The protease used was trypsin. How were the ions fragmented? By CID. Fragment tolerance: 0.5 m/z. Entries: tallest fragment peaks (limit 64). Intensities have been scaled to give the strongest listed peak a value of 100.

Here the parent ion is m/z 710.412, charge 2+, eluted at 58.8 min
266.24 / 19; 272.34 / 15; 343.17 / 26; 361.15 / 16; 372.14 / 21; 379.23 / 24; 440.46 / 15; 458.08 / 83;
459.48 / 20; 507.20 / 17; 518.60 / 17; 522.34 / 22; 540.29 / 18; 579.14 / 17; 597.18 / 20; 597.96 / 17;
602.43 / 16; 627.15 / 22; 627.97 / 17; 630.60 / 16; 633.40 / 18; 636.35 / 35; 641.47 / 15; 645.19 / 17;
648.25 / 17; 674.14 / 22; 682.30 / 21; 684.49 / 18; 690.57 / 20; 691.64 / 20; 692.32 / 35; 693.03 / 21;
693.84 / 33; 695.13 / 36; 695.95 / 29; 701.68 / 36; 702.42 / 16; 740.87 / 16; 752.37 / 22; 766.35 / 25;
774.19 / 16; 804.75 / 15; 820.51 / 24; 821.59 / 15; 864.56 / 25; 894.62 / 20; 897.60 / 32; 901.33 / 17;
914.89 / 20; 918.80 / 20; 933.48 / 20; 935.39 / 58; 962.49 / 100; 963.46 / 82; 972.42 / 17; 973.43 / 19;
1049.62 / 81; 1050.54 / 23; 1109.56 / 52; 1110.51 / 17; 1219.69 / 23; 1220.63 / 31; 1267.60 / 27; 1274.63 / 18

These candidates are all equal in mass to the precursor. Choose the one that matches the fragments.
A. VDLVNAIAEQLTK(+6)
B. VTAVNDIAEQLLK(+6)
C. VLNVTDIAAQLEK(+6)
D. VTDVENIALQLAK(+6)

VTAVNDIAEQLLK(+6) (B). Matched b and y fragment ions: 3 for A, 10 for B, 2 for C and 2 for D.

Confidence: high, 99%
Peaks accounted for: 1049.62: y_9, 935.39: y_8, 701.68: precursor-H2O^2, 636.35: y_5, 1267.60: b_12, 343.17: a_4, 766.35: b_8-H2O, 379.23: y_3, 820.51: y_7, 1050.54: y_9 M+1, 1219.69: y_11, 266.24: y_2, 507.20: y_4, 821.59: y_7 M+1